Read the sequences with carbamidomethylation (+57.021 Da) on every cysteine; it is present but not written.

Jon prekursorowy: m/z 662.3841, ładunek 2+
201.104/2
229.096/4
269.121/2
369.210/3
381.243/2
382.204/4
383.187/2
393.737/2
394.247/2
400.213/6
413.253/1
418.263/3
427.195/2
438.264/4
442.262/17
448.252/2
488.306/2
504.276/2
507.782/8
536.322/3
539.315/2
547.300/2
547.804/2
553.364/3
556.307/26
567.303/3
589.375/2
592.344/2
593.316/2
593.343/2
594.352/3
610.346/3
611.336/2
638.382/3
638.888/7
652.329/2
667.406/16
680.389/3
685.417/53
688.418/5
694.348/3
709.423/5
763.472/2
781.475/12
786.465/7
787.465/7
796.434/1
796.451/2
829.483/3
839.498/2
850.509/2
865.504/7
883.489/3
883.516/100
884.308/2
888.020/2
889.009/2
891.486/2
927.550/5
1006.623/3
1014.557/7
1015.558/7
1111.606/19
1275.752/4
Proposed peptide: LVPMPTPGLTLGK (0.99)
Modified residues: none; Mass error: -7.2 ppm; Explained intensity: 69%; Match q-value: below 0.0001; Precursor neutral mass: 1322.754 Da; Peptide ends: one end was not made by the enzyme; Order not fixed by the main ion series: L1-V2, P7-L9, T10-K13
Peak annotations: int. TPGL = 369.21, y8^2+ = 393.74, y4 = 418.26, int. PMPT = 427.20, y9^2+ = 442.26, y10^2+ = 507.78, int. PGLTLG = 539.32, y11-18^2+ = 547.30, y11-18^2+ M+1 = 547.80, y11^2+ = 556.31, y7-18 = 667.41, y7 = 685.42, y8 = 786.47, y8 M+1 = 787.47, y9-18 = 865.50, y9 = 883.52, y10 = 1014.56, y10 M+1 = 1015.56, y11 = 1111.61

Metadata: The sample: organism: Macaca fascicularis; material: sperm. The peptides result from digestion with trypsin. Recorded on timsTOF Pro.